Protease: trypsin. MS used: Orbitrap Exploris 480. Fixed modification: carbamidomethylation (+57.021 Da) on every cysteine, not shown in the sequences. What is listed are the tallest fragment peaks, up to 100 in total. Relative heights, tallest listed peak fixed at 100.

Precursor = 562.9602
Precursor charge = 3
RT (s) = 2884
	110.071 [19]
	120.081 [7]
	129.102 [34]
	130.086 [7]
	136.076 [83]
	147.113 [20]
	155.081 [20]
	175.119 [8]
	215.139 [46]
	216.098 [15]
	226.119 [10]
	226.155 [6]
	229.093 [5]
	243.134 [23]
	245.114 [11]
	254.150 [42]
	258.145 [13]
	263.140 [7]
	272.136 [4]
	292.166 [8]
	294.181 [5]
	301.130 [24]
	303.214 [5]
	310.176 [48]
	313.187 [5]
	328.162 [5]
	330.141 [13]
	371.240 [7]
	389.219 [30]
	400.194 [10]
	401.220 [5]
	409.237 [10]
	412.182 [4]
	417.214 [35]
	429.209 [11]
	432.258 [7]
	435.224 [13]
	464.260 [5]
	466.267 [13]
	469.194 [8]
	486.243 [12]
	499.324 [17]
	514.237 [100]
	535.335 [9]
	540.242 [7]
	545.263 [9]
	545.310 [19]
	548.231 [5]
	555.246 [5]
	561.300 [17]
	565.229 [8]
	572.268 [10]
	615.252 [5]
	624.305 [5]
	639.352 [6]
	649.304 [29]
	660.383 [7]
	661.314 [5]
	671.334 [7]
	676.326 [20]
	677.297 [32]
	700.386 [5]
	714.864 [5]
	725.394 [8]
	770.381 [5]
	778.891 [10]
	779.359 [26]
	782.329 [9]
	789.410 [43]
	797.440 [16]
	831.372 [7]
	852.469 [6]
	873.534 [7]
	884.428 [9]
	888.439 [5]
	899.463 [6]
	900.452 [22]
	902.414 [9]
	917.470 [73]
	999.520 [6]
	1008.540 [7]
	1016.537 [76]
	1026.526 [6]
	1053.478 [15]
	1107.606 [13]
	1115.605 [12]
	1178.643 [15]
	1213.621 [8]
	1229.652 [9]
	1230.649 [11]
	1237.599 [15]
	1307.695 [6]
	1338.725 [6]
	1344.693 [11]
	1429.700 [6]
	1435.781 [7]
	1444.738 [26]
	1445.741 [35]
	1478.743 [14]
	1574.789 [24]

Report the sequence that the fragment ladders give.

The neutral mass of the precursor (m/z 562.9602, 3+) is 1685.859 Da.

y series, C-terminal end first, starting from the mass of water plus a proton (19.018):
y1 147.113: +128.095 = K
y2 303.214: +156.101 = R
y3 432.258: +129.044 = E
y4 561.300: +129.042 = E
y5 676.326: +115.026 = D
y6 789.410: +113.084 = L/I
y7 917.470: +128.060 = Q
y8 1016.537: +99.067 = V
y9 1115.605: +99.068 = V
y10 1229.652: +114.047 = N
y12 1444.738: +215.086 = perhaps N + T, or Q + S (order unknown)
Interval from the last y ion to the full peptide (MH+): 242.13 = perhaps E + L/I, or K + N (order unknown)

b series from the N-terminal end, starting value H+ (1.007):
b2 243.134: +242.127 = perhaps E + L/I, or K + N (order unknown)
b? 572.268: +329.134 = a stretch of undetermined residues
b? 671.334: +99.066 = V

Together the steps give <242.127><215.086>NVVQLDEERK, with each open stretch written as its mass. I and L are not distinguished.

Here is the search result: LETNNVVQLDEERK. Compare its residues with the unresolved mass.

LE accounts for the 242.127 gap (calc. 242.127).
TN accounts for the 215.086 gap (calc. 215.091).
Total: 1685.858 Da calculated, 1685.859 Da from the precursor.

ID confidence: 0.99
Annotation:
y8: 1016.54
y7: 917.47
a2: 215.14
y6: 789.41
y12 13C: 1445.74
y1-H2O: 129.10
y12: 1444.74
b2: 243.13
y5: 676.33
y1: 147.11
y4: 561.30
b11-H2O: 1237.60
internal-TNN: 330.14
y9: 1115.61
y10 13C: 1230.65
internal-TNNV: 429.21
b5: 572.27
y10: 1229.65
y1-NH3: 130.09
y3: 432.26
b6: 671.33
y7-H2O: 899.46
y8-NH3: 999.52
y2: 303.21
b5-NH3: 555.25
internal-NVV: 313.19
internal-NNV: 328.16